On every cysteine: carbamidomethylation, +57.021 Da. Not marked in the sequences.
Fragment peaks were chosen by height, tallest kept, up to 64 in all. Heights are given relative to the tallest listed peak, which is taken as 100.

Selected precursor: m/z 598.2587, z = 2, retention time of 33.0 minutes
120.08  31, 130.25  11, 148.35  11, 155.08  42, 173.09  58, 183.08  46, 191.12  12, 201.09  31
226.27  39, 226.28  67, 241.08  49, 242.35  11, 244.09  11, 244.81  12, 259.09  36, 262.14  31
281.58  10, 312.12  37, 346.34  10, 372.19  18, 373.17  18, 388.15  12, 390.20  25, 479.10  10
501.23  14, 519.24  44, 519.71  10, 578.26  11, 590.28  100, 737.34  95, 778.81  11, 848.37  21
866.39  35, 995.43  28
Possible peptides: {"EAEEFAEQDK": "99%"}
Mods: none | Monoisotopic mass: 1194.5041 Da | Precursor error: -1.0 ppm | Intensity explained: 72% | Bonds covered: 7 of 9 | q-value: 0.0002 | Order taken from the database: E1-A2, D9-K10
Fragment assignments: y2 = 262.14, y3 = 390.20, y4 = 519.24, y5 = 590.28, y6 = 737.34, y7 = 866.39, y8 = 995.43, b2 = 201.09, y3-18 = 372.19, y3-17 = 373.17, y4-18 = 501.23, y7-18 = 848.37, b2-18 = 183.08, b3-18 = 312.12, a2 = 173.09, internal-EE-18 = 241.08, internal-QD = 244.09, internal-EE = 259.09, imm(F) = 120.08

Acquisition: Species listed for the study: Synechocystis sp. PCC 6803 and Chlamydomonas reinhardtii. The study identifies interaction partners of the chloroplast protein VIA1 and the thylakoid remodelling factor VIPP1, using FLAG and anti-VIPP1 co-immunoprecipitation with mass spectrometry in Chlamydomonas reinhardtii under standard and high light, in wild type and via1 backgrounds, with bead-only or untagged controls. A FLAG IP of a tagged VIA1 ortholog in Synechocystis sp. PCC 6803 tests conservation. Sample conditions: extract: co-immunoprecipitation eluate, in-gel trypsin digest. Protein cleavage by trypsin. How were the ions fragmented? By HCD.